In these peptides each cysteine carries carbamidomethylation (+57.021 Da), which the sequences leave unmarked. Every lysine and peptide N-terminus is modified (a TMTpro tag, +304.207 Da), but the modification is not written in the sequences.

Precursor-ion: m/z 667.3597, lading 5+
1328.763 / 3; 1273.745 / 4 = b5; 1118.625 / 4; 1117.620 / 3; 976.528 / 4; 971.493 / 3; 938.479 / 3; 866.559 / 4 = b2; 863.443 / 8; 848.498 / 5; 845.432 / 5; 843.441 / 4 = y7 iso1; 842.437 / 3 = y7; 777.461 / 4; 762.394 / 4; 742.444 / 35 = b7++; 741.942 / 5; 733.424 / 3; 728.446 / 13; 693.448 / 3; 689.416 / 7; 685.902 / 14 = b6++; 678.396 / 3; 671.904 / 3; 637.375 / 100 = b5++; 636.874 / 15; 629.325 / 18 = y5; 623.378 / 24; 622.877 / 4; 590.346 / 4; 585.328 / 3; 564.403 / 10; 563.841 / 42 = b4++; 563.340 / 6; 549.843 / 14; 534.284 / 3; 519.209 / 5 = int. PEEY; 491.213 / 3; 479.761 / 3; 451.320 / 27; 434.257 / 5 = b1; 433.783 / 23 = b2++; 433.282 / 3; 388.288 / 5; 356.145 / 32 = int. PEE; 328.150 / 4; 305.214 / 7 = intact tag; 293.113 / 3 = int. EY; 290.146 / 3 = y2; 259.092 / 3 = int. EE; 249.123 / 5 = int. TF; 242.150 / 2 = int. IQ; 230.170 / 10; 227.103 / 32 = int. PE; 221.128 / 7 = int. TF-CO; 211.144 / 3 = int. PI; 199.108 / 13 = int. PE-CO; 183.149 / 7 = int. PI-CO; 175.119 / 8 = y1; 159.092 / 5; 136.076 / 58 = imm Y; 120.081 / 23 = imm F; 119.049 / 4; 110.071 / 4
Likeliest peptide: EKPYFPIPEEYTFIQNVPLEDR (90%)
Mods: only the fixed ones
Mass error: -0.1 ppm
Matched intensity: 66%
Bonds covered: 10 of 21
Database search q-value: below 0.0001
Protein's organism: Homo sapiens
Neutral mass: 3331.762 Da
Stretches of unproven order: P3-Y4, P8-Q15, N16-V17, P18-E20

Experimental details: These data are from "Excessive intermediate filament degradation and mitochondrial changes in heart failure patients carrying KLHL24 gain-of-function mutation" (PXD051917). Source species: Homo sapiens. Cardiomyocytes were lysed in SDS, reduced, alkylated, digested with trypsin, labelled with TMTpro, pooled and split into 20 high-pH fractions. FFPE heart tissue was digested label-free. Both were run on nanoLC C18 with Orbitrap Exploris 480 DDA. Cleavage enzyme: trypsin. Acquired on Orbitrap Exploris 480 with HCD.